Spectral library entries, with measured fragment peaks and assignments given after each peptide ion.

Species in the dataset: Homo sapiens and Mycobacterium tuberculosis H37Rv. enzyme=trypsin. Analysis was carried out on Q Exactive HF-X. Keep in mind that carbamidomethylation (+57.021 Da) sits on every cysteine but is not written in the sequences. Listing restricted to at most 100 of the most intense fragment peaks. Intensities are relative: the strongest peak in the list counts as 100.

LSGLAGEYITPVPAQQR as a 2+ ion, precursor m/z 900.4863
113.754=15%
129.102=12%
131.939=12%
136.076=13% "imm. Y"
154.542=10%
167.197=9%
170.053=10%
175.119=22% "y1"
201.123=10% "b2"
258.144=29% "b3"
290.501=10%
303.420=23%
329.181=19% "int. SGLA"
397.245=11%
582.295=14% "y5-NH3"
599.326=70% "y5"
628.328=12% "b7"
628.600=11%
675.723=12%
731.549=13%
773.385=18% "b8-H2O"
781.380=14%
782.388=16%
791.389=20% "b8"
795.449=100% "y7"
852.471=13%
896.494=86% "y8"
1009.575=56% "y9"
1172.642=66% "y10"
1358.703=48% "y12"
1429.739=18% "y13"
1430.746=21% "y13 isotope"
Chance of being right: 99%

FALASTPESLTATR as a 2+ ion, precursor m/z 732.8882
100.764=4%
110.072=9%
113.220=4%
120.081=32% "imm. F"
121.164=3%
128.155=4%
129.102=10%
129.424=4%
130.065=7%
132.797=4%
133.061=4%
136.076=10%
141.189=4%
147.113=7%
148.574=4%
157.133=6% "int. AL-CO"
158.092=4% "y1-NH3"
168.859=4%
169.108=4%
171.076=5%
172.313=3%
175.119=10% "y1"
185.129=8% "int. AL"
191.118=16% "a2"
194.961=4%
201.121=4%
213.087=4%
213.160=4%
216.098=5%
219.113=56% "b2"
243.194=4%
287.174=6%
332.197=25% "b3"
379.318=4%
389.181=18%
398.605=4%
403.233=9% "b4"
437.737=8% "y8(2+)"
513.768=5%
612.976=4%
648.367=10% "y6"
874.462=100% "y8"
894.445=5%
975.511=27% "y9"
1014.753=4%
1026.519=19%
1044.538=5% "y10-H2O"
1062.543=52% "y10"
1133.577=42% "y11"
1246.659=8% "y12"
1438.384=4%
Chance of being right: 99%

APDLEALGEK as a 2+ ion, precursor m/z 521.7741
101.071=9%
102.055=13% "imm. E"
102.668=7%
110.071=26%
120.081=26%
127.087=29%
129.102=40% "y1-H2O"
130.086=20% "y1-NH3"
133.060=18%
136.075=29%
141.102=45% "a2"
147.112=27% "y1"
149.044=13%
155.081=73%
159.076=13%
159.092=17%
163.316=8%
167.055=28%
169.052=9%
169.097=19% "b2"
170.837=7%
171.112=16%
173.128=18%
175.119=32%
183.113=8%
185.092=10%
185.165=9%
186.087=18%
187.107=12%
197.128=11%
198.211=8%
199.181=8%
200.139=17%
201.123=15%
212.103=9%
213.087=37%
226.155=16%
229.118=12%
242.149=9% "int. ALG"
244.559=8%
254.150=25%
257.125=20%
284.124=16% "b3"
286.139=24%
299.061=52%
301.057=49%
303.444=10%
326.170=15% "int. PDL"
328.197=11%
332.653=8%
333.176=24% "y3"
346.975=17%
359.169=9%
361.026=9%
378.734=9%
398.237=9%
417.035=13%
437.783=8%
446.259=8% "y4"
486.256=100% "y9(2+)"
515.327=19%
517.295=28% "y5"
615.399=19%
616.403=20%
646.338=23% "y6"
701.345=12%
715.452=12%
716.448=26%
717.452=43%
759.424=34% "y7"
787.484=40%
788.486=62%
874.450=73% "y8"
887.555=31%
887.703=9%
971.494=10% "y9"
Chance of being right: 99%

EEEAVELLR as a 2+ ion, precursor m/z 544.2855
100.378=5%
100.766=6%
101.071=7%
102.055=40% "a1"
108.008=6%
110.071=14%
112.076=5%
120.081=38%
127.087=8%
129.066=12%
129.102=36%
130.086=8%
132.506=6%
133.061=10%
136.076=25%
143.118=12%
144.515=6%
147.113=14%
148.422=6%
157.133=7%
158.092=8% "y1-NH3"
159.092=12%
173.093=8% "int. EA-CO"
175.119=42% "y1"
183.149=8%
185.165=19%
187.108=17%
195.076=14%
201.087=18% "int. EA"
201.123=6% "int. VE-CO"
206.036=7%
213.087=25%
216.113=11%
217.084=8%
221.619=6%
229.118=7% "int. VE"
229.536=6%
231.098=37% "a2"
241.082=60% "b2-H2O"
244.108=13%
246.218=6%
249.127=34%
255.561=6%
259.092=14% "b2"
261.156=9%
277.121=6%
279.870=6%
283.140=5%
288.203=17% "y2"
294.181=11%
342.130=10%
352.113=12%
370.123=47% "b3-H2O"
401.234=7%
401.286=37% "y3"
424.156=7%
441.162=20% "b4-H2O"
459.197=18%
495.189=45%
503.702=14%
512.320=11% "y4-H2O"
530.330=100% "y4"
629.397=80% "y5"
700.433=69% "y6"
701.355=8%
747.402=7%
811.467=14% "y7-H2O"
829.479=49% "y7"
843.428=19%
1114.132=9%
Chance of being right: 99%

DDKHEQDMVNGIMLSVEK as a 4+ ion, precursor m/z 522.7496
101.071=17% "imm. Q"
102.055=7% "imm. E"
104.053=39% "imm. M"
110.071=15% "imm. H"
120.081=53%
127.086=4%
129.102=37% "y1-H2O"
130.086=15% "y1-NH3"
132.076=9%
136.076=20%
143.118=16%
147.113=27% "y1"
155.118=29%
158.093=4%
159.092=5%
159.113=7%
169.134=6%
171.113=6%
172.072=9%
173.128=10%
175.119=38%
183.113=4%
183.149=8%
185.165=11%
187.108=9%
189.123=5%
191.084=4%
197.129=6%
199.071=10%
199.181=7%
201.123=13%
203.121=25%
211.108=7%
213.160=4%
214.119=4%
217.064=11%
217.137=17%
226.082=4%
227.175=4%
229.118=7%
231.115=5%
240.134=9%
243.109=6%
244.165=6%
245.058=5%
245.132=8%
246.182=4%
258.145=19% "y2-H2O"
263.069=47%
276.155=19% "y2"
282.181=4%
284.124=6%
284.161=13%
294.145=6%
306.159=5%
312.156=15%
314.153=8% "int. MLS-H2O"
322.187=15%
331.198=9%
332.165=5% "int. MLS"
339.166=72%
348.159=10%
375.224=9% "y3"
376.153=49%
407.728=5%
434.675=8% "b7(2+)"
435.271=37%
454.221=6%
462.197=12%
462.255=34% "y4"
469.224=12%
488.311=4%
490.746=13%
500.196=16% "b8(2+)"
535.734=6%
538.281=4%
539.220=6%
549.729=8% "b9(2+)"
556.254=70%
565.152=4%
575.340=34% "y5"
626.257=4% "b11-H2O(2+)"
626.752=6% "b11-NH3(2+)"
635.261=19% "b11(2+)"
669.340=100%
669.796=6%
700.461=4%
706.380=48% "y6"
719.419=4%
759.425=10%
782.423=35%
808.957=6%
814.453=5%
818.417=11%
839.384=5%
868.341=5% "b7"
897.359=9%
897.456=18%
907.433=17%
999.380=6% "b8"
Chance of being right: 99%

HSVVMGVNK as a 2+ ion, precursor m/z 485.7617
101.072=6%
110.072=100% "imm. H"
120.081=6%
129.066=3%
129.103=48% "y1-H2O"
129.416=3%
130.087=10% "y1-NH3"
136.076=7%
138.066=4%
143.118=3%
147.113=18% "y1"
152.198=3%
153.424=3%
156.077=6%
173.129=4%
175.119=8%
180.078=4%
187.108=3% "int. SV"
197.103=4% "a2"
201.124=4%
209.093=5%
225.098=28% "b2"
226.119=18%
232.239=3%
244.130=13% "y2-NH3"
256.473=3%
261.156=32% "y2"
276.147=5%
291.184=3%
324.167=9% "b3"
345.641=4%
365.264=3%
395.241=4% "a4"
402.180=4% "int. MGVN"
405.225=5% "b4-H2O"
417.247=6% "y4"
423.235=15% "b4"
456.227=3%
474.241=3%
476.756=17% "precursor-H2O(2+)"
548.289=11% "y5"
583.301=4% "a6"
594.289=3%
601.319=3%
611.297=14% "b6"
647.358=8% "y6"
681.476=3%
682.372=7% "a7"
692.359=7% "b7-H2O"
710.369=5% "b7"
746.425=12% "y7"
833.459=22% "y8"
Chance of being right: 99%